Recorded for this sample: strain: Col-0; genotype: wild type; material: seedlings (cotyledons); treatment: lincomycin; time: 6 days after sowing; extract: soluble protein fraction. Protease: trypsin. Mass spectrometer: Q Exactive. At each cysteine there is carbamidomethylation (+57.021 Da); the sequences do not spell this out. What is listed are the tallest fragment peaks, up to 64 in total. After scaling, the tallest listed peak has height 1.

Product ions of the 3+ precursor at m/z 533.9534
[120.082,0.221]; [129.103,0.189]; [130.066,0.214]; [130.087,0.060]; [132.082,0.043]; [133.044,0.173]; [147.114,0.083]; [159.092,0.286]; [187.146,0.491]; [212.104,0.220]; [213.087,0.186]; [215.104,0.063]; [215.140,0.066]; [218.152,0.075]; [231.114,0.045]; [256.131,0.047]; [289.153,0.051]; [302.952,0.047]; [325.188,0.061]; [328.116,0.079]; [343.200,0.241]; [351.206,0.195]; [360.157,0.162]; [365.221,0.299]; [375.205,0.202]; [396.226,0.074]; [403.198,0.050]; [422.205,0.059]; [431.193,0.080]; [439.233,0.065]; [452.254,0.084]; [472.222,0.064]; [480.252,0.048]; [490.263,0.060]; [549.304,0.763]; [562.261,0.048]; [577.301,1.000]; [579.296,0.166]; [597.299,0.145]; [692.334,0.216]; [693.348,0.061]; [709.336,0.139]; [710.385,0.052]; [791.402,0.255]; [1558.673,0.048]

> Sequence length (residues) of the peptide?
The peptide is 15 residues long.

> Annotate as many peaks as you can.
y(1) = 147.114, y(2) = 218.152, y(3) = 365.221, y(4) = 480.252, y(5) = 577.301, y(5) 2+ = 289.153, y(6) = 692.334, y(7) = 791.402, b(2) = 212.104, b(4) = 439.233, b(6) = 597.299, b(7) = 710.385, y(1)-H2O = 129.103, y(1)-NH3 = 130.087, b(4)-NH3 = 422.205, b(6)-H2O = 579.296, b(7)-NH3 = 693.348, DP internal = 213.087, VD internal = 215.104, PNL internal = 325.188, DPD internal = 328.116, PDF internal = 360.157, PNLA internal = 396.226, PDFA internal = 431.193, imm F = 120.082

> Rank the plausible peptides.
NPNLASLVVDPDFAK, 99%

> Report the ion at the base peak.
The ion observed at m/z 577.301 is y(5). It represents the last 5 residues (PDFAK), charge 1+.

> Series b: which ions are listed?
b2, b4, b6 and b7.